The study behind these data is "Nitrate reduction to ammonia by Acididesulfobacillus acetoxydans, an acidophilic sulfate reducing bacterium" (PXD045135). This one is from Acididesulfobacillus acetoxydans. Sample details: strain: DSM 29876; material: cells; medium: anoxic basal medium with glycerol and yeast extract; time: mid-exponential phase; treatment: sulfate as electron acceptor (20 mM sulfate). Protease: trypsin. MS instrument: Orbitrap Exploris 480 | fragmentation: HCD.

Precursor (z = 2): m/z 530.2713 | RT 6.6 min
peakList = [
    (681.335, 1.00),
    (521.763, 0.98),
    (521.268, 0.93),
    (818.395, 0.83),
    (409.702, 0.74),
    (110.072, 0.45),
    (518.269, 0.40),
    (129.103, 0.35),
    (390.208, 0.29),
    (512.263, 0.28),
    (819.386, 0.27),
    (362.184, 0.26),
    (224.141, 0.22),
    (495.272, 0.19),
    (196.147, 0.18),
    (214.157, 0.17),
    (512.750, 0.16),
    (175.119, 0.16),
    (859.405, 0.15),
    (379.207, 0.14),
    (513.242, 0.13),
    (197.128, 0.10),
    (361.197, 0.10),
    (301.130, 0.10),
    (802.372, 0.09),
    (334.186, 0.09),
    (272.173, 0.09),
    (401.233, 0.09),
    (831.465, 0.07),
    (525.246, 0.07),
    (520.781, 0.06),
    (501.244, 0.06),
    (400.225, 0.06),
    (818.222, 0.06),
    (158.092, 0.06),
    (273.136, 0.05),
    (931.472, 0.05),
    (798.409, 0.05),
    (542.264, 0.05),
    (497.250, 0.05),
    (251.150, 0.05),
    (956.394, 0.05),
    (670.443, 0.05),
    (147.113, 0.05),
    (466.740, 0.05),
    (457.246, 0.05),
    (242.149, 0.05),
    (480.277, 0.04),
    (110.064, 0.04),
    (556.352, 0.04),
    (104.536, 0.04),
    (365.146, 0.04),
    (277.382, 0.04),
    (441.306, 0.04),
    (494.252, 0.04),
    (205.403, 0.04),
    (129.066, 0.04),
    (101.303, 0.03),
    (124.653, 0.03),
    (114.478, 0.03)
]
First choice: QLHYQGTGR
Confidence: very high
Modifications: none
Chemical formula: C45H70N16O14
Theoretical neutral mass: 1058.5257 Da
Precursor error: +2.2 ppm
Explained intensity: 69%
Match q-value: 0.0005
Observed mass: 1058.528 Da
Termini: one end was not made by the enzyme
Order not shown by the fragments: G6-G8
Annotated peaks:
mz,ion
110.072,Imm-H
158.092,y1-NH3
175.119,y1
214.157,a2
224.141,b2-H2O
242.149,b2
251.150,internal LH
273.136,internal HY-CO
301.130,internal HY
361.197,b3-H2O
362.184,b3-NH3
379.207,b3
390.208,y4
409.702,y7^2
501.244,y5-NH3
518.269,y5
521.268,prec-H2O^2
521.763,prec-NH3^2
525.246,b4-NH3
542.264,b4
681.335,y6
818.395,y7
931.472,y8